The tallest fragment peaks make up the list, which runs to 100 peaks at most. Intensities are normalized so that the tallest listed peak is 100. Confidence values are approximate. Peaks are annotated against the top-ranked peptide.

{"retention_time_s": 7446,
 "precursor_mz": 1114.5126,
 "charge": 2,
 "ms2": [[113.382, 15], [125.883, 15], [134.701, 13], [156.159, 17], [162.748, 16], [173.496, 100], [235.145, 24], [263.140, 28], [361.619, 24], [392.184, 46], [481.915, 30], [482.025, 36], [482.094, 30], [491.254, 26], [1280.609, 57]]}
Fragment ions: {"y11": 1280.609, "b2 +VY": 263.140, "b3 +E": 392.184, "b4 +V": 491.254, "a2": 235.145}
Possible peptides:
  VYEVVNEDPETAFC[Carboxymethyl]TLANR (prob. 0.60)
Precursor neutral mass: 2227.011 Da

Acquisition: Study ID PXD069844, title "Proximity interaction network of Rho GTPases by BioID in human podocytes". Source species: Homo sapiens. Recorded for this sample: material: immortalized podocytes, streptavidin pulldown; treatment: BioID bait Cdc42; genotype: wild type. The enzyme used for digestion was trypsin. The mass spectrometer was Orbitrap Fusion.